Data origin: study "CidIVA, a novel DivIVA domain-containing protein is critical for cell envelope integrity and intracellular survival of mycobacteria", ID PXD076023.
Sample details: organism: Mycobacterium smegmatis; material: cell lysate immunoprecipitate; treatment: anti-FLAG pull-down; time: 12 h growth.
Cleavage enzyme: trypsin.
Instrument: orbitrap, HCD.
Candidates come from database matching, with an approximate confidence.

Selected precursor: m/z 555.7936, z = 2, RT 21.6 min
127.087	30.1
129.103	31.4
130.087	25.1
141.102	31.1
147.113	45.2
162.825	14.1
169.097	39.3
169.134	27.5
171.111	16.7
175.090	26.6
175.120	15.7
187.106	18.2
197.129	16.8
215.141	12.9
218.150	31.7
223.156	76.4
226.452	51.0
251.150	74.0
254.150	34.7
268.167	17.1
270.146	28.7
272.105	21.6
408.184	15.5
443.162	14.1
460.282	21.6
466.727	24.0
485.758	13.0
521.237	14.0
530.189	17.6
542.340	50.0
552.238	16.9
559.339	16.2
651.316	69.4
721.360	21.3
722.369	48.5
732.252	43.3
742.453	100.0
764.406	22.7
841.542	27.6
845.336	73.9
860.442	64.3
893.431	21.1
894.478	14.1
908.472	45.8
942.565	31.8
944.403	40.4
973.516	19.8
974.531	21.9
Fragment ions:
y1 +K	147.113
y2 +A	218.150
y4 +LE	460.282
y5 +V	559.339
y8 +GED	860.442
y9 +L	973.516
b2 +HL	251.150
b5 +GED	552.238
b6 +V	651.316
b7 +L	764.406
b8 +E	893.431
y1-H2O	129.103
y1-NH3	130.087
a2	223.156
Top candidate: HLGEDVLEAK (99%)
Modifications: none | Monoisotopic mass: 1109.5717 Da | Precursor error: +0.9 ppm | Precursor neutral mass: 1109.573 Da | Order taken from the database: G3-D5